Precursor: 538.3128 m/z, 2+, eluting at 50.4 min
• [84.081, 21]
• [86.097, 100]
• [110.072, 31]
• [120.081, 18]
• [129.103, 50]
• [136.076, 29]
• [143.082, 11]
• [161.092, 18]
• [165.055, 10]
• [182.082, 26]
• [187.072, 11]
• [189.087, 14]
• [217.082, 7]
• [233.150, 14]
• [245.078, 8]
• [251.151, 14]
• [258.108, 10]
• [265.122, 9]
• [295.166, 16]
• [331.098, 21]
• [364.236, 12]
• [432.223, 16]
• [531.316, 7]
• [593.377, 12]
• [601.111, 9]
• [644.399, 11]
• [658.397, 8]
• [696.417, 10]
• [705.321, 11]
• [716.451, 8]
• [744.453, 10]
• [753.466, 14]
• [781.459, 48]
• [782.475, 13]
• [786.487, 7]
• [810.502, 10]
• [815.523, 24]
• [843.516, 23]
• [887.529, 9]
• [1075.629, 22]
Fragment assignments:
m/z 182.08: y1
m/z 295.17: y2
m/z 432.22: y3
m/z 658.40: y5
m/z 786.49: y6
m/z 887.53: y7
m/z 189.09: b2
m/z 531.32: b5
m/z 644.40: b6
m/z 781.46: b7
m/z 161.09: a2
m/z 753.47: a7
m/z 251.15: internal IH
m/z 364.24: internal IIH
m/z 84.08: imm K-17
m/z 86.10: imm L/I
m/z 110.07: imm H
m/z 136.08: imm Y
Possible identities:
- TSTKIIHLY: 99%
Calculated monoisotopic mass: 1074.6073 Da
Mass error: +3.4 ppm
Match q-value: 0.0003
Species: Homo sapiens

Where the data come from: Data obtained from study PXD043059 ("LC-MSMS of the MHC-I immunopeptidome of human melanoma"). The sample comes from Homo sapiens. Experimental condition: extract: MHC class I immunoprecipitated peptides. Take into account that no protease digestion was applied to these peptides. The instrument in this experiment was orbitrap.